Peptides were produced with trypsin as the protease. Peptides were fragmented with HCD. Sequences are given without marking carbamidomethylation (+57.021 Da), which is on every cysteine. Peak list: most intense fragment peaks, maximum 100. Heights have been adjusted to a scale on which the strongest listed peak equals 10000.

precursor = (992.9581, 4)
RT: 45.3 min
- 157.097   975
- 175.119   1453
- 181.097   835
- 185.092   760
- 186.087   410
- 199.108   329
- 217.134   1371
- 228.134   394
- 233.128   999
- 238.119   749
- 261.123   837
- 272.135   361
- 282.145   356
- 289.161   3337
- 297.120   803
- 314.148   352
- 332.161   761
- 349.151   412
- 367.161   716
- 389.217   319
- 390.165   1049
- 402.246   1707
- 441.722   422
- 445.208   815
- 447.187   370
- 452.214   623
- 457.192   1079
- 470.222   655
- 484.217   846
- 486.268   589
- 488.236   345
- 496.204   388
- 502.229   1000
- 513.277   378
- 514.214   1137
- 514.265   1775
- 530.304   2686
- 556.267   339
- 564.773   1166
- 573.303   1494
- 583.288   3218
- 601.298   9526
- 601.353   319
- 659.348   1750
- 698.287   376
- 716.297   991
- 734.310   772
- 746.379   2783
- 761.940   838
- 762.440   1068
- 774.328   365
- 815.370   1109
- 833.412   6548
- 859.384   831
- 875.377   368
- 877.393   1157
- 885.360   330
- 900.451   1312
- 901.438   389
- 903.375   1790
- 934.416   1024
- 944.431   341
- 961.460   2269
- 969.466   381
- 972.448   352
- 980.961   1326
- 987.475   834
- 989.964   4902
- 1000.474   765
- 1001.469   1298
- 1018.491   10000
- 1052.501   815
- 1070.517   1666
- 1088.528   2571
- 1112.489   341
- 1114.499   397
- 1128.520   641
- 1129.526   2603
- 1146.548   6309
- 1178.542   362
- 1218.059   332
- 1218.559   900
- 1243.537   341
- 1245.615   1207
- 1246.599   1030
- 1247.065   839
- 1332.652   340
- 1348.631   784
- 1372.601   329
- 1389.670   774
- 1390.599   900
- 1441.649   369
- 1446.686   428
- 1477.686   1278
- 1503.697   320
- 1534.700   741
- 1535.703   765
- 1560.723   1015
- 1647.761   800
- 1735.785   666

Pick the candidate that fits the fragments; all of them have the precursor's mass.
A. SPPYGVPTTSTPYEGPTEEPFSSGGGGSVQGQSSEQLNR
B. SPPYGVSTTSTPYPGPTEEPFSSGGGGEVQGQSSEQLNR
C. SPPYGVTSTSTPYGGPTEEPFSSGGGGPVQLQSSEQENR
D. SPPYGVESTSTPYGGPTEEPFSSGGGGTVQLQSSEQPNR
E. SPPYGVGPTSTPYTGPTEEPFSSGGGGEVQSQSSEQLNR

Answer: A

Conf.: 99%
What each peak is:
157.10  a2
175.12  y1
181.10  int. PT-H2O
185.09  b2
186.09  int. QG
199.11  int. PT
228.13  int. VQ
233.13  int. PY-CO
261.12  int. PY
272.14  y2-NH3
282.15  b3
289.16  y2
314.15  int. QGQ
332.16  int. PFS
390.17  int. PYE
402.25  y3
445.21  b4
447.19  int. PYEG
457.19  int. PTEE
484.22  b5-H2O
488.24  int. PTTST
502.23  b5
513.28  y4-NH3
514.27  int. PPYGV
530.30  y4
564.77  y10-H2O(2+)
573.30  a6
583.29  b6-H2O
601.30  b6
659.35  y5
746.38  y6
833.41  y7
859.38  y18-NH3(2+)
900.45  b9
961.46  y8
969.47  b10-H2O
980.96  y20-H2O(2+)
987.48  b10
989.96  y20(2+)
1000.47  y9-H2O
1001.47  y9-NH3
1018.49  y9
1070.52  b11-H2O
1088.53  b11
1129.53  y10-NH3
1146.55  y10
1218.06  y24(2+)
1218.56  y24(2+) M+1
1245.62  y11
1332.65  y12
1348.63  b13
1389.67  y13
1446.69  y14
1477.69  b14
1534.70  b15
1535.70  b15 M+1
1560.72  y16
1647.76  y17